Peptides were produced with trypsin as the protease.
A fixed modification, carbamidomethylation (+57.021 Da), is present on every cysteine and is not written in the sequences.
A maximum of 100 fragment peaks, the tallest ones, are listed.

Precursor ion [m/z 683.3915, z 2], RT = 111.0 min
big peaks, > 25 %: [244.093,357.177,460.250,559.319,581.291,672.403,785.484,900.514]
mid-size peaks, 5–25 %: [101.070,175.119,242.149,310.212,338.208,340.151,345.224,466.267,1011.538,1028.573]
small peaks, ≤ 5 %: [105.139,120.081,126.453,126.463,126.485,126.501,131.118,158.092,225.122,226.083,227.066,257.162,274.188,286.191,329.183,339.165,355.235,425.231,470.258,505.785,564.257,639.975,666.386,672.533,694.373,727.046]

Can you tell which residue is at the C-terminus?
Arginine (R)

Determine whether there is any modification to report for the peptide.
Yes, this peptide has cyclisation to pyroglutamate on the N-terminus.

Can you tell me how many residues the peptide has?
The peptide has 12 residues.

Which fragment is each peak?
175.119 = y1, 274.188 = y2, 345.224 = y3, 460.250 = y4, 559.319 = y5, 672.403 = y6, 785.484 = y7, 900.514 = y8, 1028.573 = y9, 225.122 = b2, 338.208 = b3, 466.267 = b4, 581.291 = b5, 694.373 = b6, 158.092 = y1-NH3, 257.162 = y2-NH3, 1011.538 = y9-NH3, 505.785 = y9-H2O++, 564.257 = b5-NH3, 310.212 = a3, 666.386 = a6, 242.149 = int. IQ, 244.093 = int. QD, 355.235 = int. LIQ, 357.177 = int. IQD, 470.258 = int. LIQD, 101.070 = immonium Q

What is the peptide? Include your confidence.
[Gln->pyro-Glu]-QLIQDIIVDAVR, probability 99%

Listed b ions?
b2, b3, b4, b5 and b6.

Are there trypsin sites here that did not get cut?
No site was missed.

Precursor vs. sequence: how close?
Calculation gives m/z 683.3905, hence an error of +1.5 ppm.

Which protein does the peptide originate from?
ribonucleoside-diphosphate reductase (SMACR_02161, A0A8S8ZTD3), residues 295 to 306.